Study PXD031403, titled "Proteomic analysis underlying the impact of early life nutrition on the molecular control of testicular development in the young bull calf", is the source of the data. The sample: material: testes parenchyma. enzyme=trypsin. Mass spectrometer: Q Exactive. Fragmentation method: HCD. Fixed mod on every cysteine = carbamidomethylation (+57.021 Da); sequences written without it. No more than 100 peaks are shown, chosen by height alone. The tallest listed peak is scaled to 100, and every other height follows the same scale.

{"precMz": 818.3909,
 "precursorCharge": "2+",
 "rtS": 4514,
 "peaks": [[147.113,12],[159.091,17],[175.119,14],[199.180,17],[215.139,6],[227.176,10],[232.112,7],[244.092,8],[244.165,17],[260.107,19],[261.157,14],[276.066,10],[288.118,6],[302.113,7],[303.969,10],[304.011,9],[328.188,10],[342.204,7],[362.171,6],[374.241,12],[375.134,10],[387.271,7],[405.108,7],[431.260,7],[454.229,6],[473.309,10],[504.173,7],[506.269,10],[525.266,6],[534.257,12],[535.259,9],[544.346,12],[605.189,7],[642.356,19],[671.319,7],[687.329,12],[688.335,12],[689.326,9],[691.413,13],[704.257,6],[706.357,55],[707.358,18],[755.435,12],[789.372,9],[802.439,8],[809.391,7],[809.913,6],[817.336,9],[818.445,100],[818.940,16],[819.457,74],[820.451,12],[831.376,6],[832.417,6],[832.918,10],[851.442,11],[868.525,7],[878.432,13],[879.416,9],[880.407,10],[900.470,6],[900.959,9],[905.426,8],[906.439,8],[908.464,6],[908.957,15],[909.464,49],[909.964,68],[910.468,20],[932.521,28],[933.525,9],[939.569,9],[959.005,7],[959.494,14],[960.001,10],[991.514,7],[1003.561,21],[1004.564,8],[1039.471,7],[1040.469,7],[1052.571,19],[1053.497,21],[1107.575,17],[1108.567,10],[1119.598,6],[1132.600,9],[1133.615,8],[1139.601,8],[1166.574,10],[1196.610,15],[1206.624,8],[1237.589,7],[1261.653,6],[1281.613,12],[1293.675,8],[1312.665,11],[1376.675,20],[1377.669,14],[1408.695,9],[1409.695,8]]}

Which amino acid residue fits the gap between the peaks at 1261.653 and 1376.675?
Delta = 115.022; match: aspartate (D) (residue mass 115.027).

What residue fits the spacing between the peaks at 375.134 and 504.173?
A gap of 129.039 fits glutamate (E), residue mass 129.043.

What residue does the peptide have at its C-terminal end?
Arginine, i.e. R.

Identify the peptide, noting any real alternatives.
VCDEEALLGM[Oxidation]DLVR
Confidence: very strong

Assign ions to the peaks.
175.119 -> y1, 232.112 -> a2, 260.107 -> b2, 328.188 -> DLV internal, 375.134 -> b3, 387.271 -> y3, 405.108 -> CDE internal, 504.173 -> b4, 642.356 -> y6-CH4SO, 689.326 -> y6-NH3, 704.257 -> b6, 706.357 -> y6, 707.358 -> y6 iso1, 809.391 -> prec-H2O 2+, 868.525 -> y8-CH4SO, 932.521 -> y8, 933.525 -> y8 iso1, 939.569 -> y9-CH4SO, 1003.561 -> y9, 1004.564 -> y9 iso1, 1132.600 -> y10, 1261.653 -> y11, 1376.675 -> y12, 1377.669 -> y12 iso1
Probable second peptide in the scan: ILDSVEDNYIVLNK [z=2] - 147.113 -> y1, 227.176 -> b2, 261.157 -> y2, 342.204 -> b3, 374.241 -> y3, 473.309 -> y4, 1107.575 -> y9, 1293.675 -> y11, 1408.695 -> y12